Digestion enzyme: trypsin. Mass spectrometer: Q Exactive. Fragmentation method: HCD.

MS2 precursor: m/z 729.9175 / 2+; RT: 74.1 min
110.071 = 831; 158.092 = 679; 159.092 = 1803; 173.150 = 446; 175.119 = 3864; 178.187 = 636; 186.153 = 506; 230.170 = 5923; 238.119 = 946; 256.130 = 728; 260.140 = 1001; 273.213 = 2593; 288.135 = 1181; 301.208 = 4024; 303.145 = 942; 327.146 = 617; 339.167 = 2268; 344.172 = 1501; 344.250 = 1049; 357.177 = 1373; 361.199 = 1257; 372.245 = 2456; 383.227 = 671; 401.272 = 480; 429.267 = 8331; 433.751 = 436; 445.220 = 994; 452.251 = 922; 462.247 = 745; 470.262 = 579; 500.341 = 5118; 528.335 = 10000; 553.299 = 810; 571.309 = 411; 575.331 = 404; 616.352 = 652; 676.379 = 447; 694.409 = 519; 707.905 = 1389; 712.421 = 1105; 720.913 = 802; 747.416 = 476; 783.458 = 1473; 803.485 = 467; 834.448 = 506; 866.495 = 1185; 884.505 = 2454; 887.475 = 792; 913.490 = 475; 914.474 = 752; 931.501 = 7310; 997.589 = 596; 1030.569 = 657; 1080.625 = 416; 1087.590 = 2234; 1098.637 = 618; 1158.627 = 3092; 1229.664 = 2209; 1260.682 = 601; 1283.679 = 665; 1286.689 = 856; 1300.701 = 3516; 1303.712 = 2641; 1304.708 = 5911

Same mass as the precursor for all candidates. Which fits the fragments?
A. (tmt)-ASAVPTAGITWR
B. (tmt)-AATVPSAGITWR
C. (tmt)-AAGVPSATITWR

C - (tmt)-AAGVPSATITWR. Looking at matched b and y ions, we get 9 for A, 12 for B and 20 for C.

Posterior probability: 0.99
Fragment ions:
| m/z | ion |
|---|---|
| 528.34 | b4 |
| 429.27 | b3 |
| 931.50 | y8 |
| 230.17 | tag ion |
| 500.34 | a4 |
| 301.21 | b1 |
| 175.12 | y1 |
| 1158.63 | y11 |
| 273.21 | a1 |
| 372.25 | b2 |
| 884.51 | b8 |
| 1087.59 | y10 |
| 159.09 | Imm-W |
| 344.17 | y2-17 |
| 783.46 | b7 |
| 357.18 | internal PSAT |
| 361.20 | y2 |
| 866.50 | b8-18 |
| 288.14 | internal TW |
| 712.42 | b6 |
| 344.25 | a2 |
| 260.14 | internal TW-28 |
| 445.22 | y3-17 |
| 238.12 | internal PSA-18 |
| 720.91 | p-18^2 |
| 914.47 | y8-17 |
| 462.25 | y3 |
| 256.13 | internal PSA |
| 158.09 | y1-17 |
| 1030.57 | y9 |
| 1098.64 | b10 |
| 997.59 | b9 |
| 470.26 | internal PSATI |
| 694.41 | b6-18 |
| 834.45 | y7 |
| 401.27 | a3 |
| 747.42 | y6 |
| 913.49 | y8-18 |
| 676.38 | y5 |
| 1080.63 | b10-18 |
| 571.31 | y11-17^2 |
| 575.33 | y4 |